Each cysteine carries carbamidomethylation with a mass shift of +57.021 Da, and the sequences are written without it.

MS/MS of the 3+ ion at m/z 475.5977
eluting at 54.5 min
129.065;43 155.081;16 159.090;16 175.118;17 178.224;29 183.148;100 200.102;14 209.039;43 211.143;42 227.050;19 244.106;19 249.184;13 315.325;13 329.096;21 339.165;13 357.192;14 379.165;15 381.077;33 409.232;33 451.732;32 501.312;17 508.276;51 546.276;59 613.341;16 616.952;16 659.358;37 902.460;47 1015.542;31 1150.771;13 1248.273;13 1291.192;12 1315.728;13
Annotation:
y1 +R: 175.118
y4 +AHY: 546.276
y5 +L: 659.358
y7 +GW: 902.460
y7++: 451.732
y8 +L: 1015.542
y8++: 508.276
y10++ +PI: 613.341
y10+++: 409.232
b2 +GA: 129.065
b3 +A: 200.102
int(PI-CO): 183.148
int(PI): 211.143
int(GW): 244.106
int(LGW): 357.192
imm(W): 159.090
Best hit: GAAPILGWLAHYR (confidence 99%)
Chemical formula: C68H101N19O15
Monoisotopic mass: 1423.7725 Da
Precursor error: -0.8 ppm
Bond coverage: 7 of 12
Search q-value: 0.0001
Order not shown by the fragments: G1-A2, P4-I5, G7-W8, A10-Y12

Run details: Organism(s): Mycolicibacterium smegmatis. Sample details: material: cells; genotype: ApeB-FLAG; treatment: anhydrotetracycline induction; dose: 10 ng/mL anhydrotetracycline; time: stationary phase (24 h); medium: Middlebrook 7H9 with 0.2% glycerol and 0.05% Tween 80; extract: anti-FLAG immunoprecipitation eluate. The sample was digested using trypsin. Tandem mass spectra were obtained on Orbitrap Fusion Lumos by means of HCD fragmentation.